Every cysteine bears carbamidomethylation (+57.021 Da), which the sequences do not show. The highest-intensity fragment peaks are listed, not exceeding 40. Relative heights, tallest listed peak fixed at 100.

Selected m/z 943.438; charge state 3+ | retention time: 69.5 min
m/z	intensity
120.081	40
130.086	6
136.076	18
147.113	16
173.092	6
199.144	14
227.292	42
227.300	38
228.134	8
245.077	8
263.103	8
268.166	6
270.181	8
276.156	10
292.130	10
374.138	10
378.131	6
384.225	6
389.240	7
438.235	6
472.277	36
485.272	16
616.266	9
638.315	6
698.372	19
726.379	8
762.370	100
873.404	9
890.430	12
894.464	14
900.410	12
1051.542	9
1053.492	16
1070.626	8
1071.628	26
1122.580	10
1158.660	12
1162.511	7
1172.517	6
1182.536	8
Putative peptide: VVANTPSGPVEAFDFDEYQPEM[Oxidation]LEK
Probability: 85%
Next best: VVANTPSGPVEAFDFDEYQP[Oxidation]EMLEK [15%]
Positional isomers that this scan does not fully resolve.
Formula: C126H186N28O44S; Explained intensity: 70%; Backbone bonds with an ion: 14 of 24; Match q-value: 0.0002; Observed mass: 2827.292 Da; Cleavage: one end was not made by the enzyme
Explained peaks under the best match:
120.081	40	F immonium
130.086	6	y1-NH3
136.076	18	Y immonium
147.113	16	y1
173.092	6	?
199.144	14	b2
227.292	42	?
227.300	38	?
228.134	8	?
245.077	8	internal DE
263.103	8	internal FD
268.166	6	?
270.181	8	b3
276.156	10	y2
292.130	10	internal YQ
374.138	10	internal PEM[Oxidation]
378.131	6	internal DFD
384.225	6	b4
389.240	7	y3
438.235	6	internal PSGPV
472.277	36	y4-CH4SO
485.272	16	b5
616.266	9	internal PEM[Oxidation]LE
638.315	6	?
698.372	19	y6-CH4SO
726.379	8	b8
762.370	100	y6
873.404	9	y7-NH3
890.430	12	y7
894.464	14	?
900.410	12	?
1051.542	9	b11
1053.492	16	y8
1070.626	8	?
1071.628	26	?
1122.580	10	b12
1158.660	12	?
1162.511	7	?
1172.517	6	y20²⁺
1182.536	8	y9

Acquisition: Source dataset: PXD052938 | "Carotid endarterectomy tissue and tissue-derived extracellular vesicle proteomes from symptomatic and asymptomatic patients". Taxon: Homo sapiens. The proteins underwent trypsin digestion. The mass spectrometer used was Orbitrap Exploris 480, with HCD as the fragmentation method.